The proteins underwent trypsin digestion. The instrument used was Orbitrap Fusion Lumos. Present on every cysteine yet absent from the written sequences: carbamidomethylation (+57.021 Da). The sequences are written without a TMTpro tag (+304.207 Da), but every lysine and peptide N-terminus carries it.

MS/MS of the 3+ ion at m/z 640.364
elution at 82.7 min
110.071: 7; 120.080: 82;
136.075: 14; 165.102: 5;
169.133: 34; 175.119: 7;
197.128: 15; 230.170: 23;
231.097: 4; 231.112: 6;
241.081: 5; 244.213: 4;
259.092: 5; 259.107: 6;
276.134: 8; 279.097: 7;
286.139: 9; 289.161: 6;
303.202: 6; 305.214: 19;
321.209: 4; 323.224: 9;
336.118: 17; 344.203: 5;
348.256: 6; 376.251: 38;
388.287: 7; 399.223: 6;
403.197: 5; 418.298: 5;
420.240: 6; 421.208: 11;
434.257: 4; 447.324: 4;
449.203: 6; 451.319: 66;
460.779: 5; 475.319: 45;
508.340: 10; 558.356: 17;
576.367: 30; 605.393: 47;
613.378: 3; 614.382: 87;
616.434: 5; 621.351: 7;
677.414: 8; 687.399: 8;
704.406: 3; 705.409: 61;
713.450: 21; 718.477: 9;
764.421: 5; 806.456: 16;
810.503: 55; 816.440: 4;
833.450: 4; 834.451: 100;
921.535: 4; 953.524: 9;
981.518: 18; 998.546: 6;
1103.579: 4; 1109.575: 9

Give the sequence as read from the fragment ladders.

Neutral precursor mass: 1918.070 Da, from m/z 640.364 at charge 3+.

y ladder as read from the C-terminus, with water plus a proton (19.018) as the base:
y1 451.319: +432.301 = K(+304.21)
y2 614.382: +163.063 = Y
y3 713.450: +99.068 = V
y4 810.503: +97.053 = P
Delta (MH+ - last y): 1108.57 = residues not identified by this step

b ladder, read from the N-terminal end, beginning with a proton (1.007):
b1 376.251: +375.244 = A with the terminal +304.21
b2 475.319: +99.068 = V
b3 576.367: +101.048 = T
b4 705.409: +129.042 = E
b5 834.451: +129.042 = E
b6 981.518: +147.067 = F
b7 1109.575: +128.057 = Q

Peptide match AVTEEFQPVYK; calc. mass 1918.070 Da.

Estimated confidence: firm
Peak assignments: imm(F) (120.080), imm(Y) (136.075), internal PV-CO (169.133), internal PV (197.128), internal TE (231.097), internal EE-H2O (241.081), internal EE (259.092), internal FQ (276.134), cleaved tag (305.214), a1 (348.256), b1 (376.251), a2 (447.324), y1 (451.319), b2 (475.319), b3-H2O (558.356), b3 (576.367), y2 (614.382), a4 (677.414), b4-H2O (687.399), b4 (705.409), y3 (713.450), a5 (806.456), y4 (810.503), b5-H2O (816.440), b5 (834.451), y5-NH3 (921.535), a6 (953.524), b6 (981.518), b7 (1109.575)